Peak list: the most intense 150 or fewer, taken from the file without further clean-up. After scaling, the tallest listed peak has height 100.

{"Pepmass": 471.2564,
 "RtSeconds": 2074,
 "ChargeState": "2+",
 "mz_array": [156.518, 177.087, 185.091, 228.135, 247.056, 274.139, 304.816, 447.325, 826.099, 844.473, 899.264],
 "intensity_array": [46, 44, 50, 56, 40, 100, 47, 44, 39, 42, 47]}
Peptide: VQQAIQPSA [90%]
Mods: none; Chemical formula: C40H68N12O14; Theoretical neutral mass: 940.4978 Da; Error: +0.5 ppm; Backbone bonds with an ion: 3 of 8; From protein: Protein pns1 (pns1, Q4WYG7); Residues: 529-537; Observed mass: 940.498 Da; Order not fixed by the main ion series: V1-Q2, Q3-Q6, S8-A9
Labelled peaks: 177.087 [y2], 228.135 [b2], 274.139 [y3]

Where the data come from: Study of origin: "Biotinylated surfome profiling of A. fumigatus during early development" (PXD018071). The sample under study is from Aspergillus fumigatus CEA10. Conditions of this sample: strain: CEA10; extract: SDS buffer extract. Protease: trypsin. Analysis was carried out on Q Exactive HF.